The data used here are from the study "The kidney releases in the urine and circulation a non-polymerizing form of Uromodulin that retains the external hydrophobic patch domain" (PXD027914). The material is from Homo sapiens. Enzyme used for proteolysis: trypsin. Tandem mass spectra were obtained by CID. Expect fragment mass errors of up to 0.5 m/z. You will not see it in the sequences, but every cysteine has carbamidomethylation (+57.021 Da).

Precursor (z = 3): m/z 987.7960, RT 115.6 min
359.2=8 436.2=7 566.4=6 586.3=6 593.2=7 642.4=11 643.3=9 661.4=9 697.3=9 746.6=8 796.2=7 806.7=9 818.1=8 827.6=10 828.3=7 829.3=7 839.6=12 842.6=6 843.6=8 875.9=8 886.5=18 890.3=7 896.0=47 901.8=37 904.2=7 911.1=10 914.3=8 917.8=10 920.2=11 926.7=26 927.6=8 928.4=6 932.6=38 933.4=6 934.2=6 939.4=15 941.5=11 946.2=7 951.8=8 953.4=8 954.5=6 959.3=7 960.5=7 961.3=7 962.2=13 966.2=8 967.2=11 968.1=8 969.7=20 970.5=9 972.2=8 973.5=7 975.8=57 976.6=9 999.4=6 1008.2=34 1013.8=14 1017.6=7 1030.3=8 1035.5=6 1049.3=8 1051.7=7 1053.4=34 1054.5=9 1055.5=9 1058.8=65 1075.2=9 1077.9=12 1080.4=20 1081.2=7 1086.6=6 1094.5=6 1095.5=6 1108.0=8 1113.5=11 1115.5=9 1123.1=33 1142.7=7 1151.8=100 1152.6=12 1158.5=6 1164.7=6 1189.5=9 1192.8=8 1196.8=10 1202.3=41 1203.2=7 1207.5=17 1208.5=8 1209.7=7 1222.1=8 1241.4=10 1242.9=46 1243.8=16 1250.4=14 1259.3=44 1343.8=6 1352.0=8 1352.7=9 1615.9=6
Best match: EEWNTGETYTCVVAHEALPNRVTER
Estimated probability: 0.99
Modified residues: only the fixed ones | Explained intensity: 33% | Measured neutral mass: 2960.366 Da | Residues whose order the peaks leave open: T5-G6, C11-V12, H15-L18, N20-R25
Peak labels: {"y7^2": 436.2, "y11^2": 661.4, "y12^2": 697.3, "y13^2": 746.6, "y15^2": 875.9, "y16^2": 926.7, "y17^2": 1008.2, "y18^2": 1058.8, "y19^2": 1123.1, "y21^2": 1202.3, "y22^2": 1259.3, "y23^3": 901.8, "b19^2": 1094.5, "b7-18": 828.3, "b7-17": 829.3, "y5-18 or b5-18": 642.4, "y20^2 or b20^2": 1151.8}